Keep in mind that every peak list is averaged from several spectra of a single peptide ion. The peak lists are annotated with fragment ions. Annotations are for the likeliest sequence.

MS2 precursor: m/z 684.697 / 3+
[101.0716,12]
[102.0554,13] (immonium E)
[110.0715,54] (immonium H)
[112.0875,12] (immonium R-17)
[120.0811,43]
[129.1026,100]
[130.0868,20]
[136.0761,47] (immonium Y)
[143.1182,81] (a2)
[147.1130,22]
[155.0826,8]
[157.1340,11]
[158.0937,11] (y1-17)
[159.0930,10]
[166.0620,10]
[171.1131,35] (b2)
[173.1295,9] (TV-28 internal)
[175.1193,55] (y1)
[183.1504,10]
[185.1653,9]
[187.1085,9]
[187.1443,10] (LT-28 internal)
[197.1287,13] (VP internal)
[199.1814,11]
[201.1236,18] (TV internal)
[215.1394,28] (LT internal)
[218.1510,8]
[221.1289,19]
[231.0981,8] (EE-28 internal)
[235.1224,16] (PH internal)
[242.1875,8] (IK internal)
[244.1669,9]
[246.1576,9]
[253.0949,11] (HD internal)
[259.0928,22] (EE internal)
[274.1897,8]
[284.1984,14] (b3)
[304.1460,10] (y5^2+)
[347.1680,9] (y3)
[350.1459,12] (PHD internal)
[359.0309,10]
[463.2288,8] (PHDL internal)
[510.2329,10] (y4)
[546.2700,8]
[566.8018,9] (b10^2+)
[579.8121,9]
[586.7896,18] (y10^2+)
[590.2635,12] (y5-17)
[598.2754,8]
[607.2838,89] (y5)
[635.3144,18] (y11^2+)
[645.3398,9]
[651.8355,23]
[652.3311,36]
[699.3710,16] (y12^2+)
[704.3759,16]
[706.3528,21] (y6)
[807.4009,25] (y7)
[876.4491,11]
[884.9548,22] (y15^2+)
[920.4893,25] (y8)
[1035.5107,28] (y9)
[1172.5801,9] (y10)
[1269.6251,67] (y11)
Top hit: GLLEEIKPHDLTVPYGDR
Certainty: almost certain, 99%
Competing matches: none in contention
Modified residues: none
Formula: C92H146N24O29
Share of listed intensity explained: 66%
Species: Escherichia coli
Residues whose order the peaks leave open: G1-L2, E4-I6, G16-D17

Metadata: The sample is from Escherichia coli. The experiment used HCD for fragmentation.